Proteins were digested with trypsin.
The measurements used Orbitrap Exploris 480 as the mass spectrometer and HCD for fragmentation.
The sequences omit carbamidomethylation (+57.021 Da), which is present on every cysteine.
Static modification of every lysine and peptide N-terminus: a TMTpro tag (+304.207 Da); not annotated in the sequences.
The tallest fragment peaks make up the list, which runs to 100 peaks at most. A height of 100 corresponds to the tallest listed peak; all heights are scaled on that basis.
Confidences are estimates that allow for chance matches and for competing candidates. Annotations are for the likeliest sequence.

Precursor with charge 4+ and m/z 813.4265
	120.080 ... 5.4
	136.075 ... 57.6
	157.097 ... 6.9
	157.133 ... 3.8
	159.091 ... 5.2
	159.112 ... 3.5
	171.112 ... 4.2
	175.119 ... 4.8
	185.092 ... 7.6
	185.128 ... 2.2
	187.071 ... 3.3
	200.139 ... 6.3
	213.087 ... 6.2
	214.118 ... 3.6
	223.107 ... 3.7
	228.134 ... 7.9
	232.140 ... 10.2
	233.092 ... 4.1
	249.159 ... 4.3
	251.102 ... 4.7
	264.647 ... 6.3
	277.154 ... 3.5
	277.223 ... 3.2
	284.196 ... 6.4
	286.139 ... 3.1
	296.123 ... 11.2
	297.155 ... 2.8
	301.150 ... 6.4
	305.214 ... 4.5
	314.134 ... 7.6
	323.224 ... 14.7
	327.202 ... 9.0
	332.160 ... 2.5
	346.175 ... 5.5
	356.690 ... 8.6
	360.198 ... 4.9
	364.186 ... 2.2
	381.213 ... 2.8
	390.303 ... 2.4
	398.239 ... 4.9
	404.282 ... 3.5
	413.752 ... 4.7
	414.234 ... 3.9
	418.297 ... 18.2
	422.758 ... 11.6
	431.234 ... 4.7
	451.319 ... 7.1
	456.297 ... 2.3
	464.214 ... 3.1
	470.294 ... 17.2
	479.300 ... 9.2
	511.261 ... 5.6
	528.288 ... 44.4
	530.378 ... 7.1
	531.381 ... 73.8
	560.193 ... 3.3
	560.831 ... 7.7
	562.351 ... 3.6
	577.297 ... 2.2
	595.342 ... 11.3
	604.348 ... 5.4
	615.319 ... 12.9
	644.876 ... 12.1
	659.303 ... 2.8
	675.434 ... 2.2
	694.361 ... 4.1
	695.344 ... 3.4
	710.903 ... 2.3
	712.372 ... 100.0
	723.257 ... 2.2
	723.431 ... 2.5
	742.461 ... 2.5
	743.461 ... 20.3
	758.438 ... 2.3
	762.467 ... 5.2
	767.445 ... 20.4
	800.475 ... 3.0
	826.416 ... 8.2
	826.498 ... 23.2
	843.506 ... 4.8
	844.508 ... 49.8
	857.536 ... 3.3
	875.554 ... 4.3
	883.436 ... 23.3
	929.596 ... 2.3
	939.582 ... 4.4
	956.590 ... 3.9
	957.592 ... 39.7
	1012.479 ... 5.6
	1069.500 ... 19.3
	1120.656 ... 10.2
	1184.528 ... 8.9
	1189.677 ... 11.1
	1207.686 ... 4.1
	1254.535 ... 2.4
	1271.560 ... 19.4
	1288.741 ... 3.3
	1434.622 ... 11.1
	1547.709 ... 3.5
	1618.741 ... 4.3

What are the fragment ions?
y1 +R (175.119), y2 +G (232.140), y3 +Q (360.198), y4 +A (431.234), y5 +P (528.288), y5^2+ (264.647), y6 +S (615.319), y7 +P (712.372), y7^2+ (356.690), y8 +N (826.416), y9 +G (883.436), y10 +E (1012.479), y11 +G (1069.500), y12 +D (1184.528), y13 +S (1271.560), y14 +Y (1434.622), y15 +L (1547.709), y16 +A (1618.741), b1 +L (418.297), b2 +I (531.381), b4 +PD (743.461), b5 +T (844.508), b6 +L (957.592), b7 +Y (1120.656), b8 +S (1207.686), y5-17 (511.261), y7-18 (694.361), y7-17 (695.344), y13-17 (1254.535), b5-18 (826.498), b6-18 (939.582), b8-18 (1189.677), b9-18 (1288.741), a1 (390.303), a6 (929.596), internal PS-28 (157.097), internal AL-28 (157.133), internal VA (171.112), internal PS (185.092), internal AL (185.128), internal GE (187.071), internal NL-28 (200.139), internal PD (213.087), internal VN (214.118), internal YS-28 (223.107), internal NL (228.134), internal YS-18 (233.092), internal LY-28 (249.159), internal YS (251.102), internal LY (277.154), internal LVA (284.196), internal PDT-18 (296.123), internal PAQ (297.155), internal SVN (301.150), internal PDT (314.134), internal VNL (327.202), internal LYS-18 (346.175), internal LYS (364.186), internal NLVA (398.239), internal SVNL (414.234), internal YSVN (464.214), imm Y (136.075), tag ion (305.214)

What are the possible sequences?
LIPDTLYSVNLVALYSDGEGNPSPAQGR [99%]